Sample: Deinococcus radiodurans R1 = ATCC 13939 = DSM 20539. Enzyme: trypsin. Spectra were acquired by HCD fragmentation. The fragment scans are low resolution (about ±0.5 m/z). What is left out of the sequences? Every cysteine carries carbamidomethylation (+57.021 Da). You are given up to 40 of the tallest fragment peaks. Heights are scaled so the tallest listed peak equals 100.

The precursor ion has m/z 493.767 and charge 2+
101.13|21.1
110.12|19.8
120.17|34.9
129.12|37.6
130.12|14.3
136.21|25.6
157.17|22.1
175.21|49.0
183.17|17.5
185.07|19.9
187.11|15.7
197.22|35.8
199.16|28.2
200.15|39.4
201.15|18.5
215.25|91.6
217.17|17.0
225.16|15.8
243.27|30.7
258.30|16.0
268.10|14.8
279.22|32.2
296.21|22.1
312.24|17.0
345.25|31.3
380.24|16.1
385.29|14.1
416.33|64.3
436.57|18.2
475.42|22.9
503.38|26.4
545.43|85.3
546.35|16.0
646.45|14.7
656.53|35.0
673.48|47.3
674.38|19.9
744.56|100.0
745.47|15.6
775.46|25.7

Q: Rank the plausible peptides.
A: ELAQEAGLR 0.99

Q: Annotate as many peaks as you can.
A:
| m/z | ion |
|---|---|
| 175.21 | y1 +R |
| 345.25 | y3 +GL |
| 416.33 | y4 +A |
| 545.43 | y5 +E |
| 673.48 | y6 +Q |
| 744.56 | y7 +A |
| 243.27 | b2 +EL |
| 157.17 | y1-H2O |
| 225.16 | b2-H2O |
| 296.21 | b3-H2O |
| 215.25 | a2 |
| 546.35 | y5 isotope |
| 674.38 | y6 isotope |
| 745.47 | y7 isotope |

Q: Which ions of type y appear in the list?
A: y1, y3, y4, y5, y6 and y7.

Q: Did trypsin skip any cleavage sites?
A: The peptide contains none.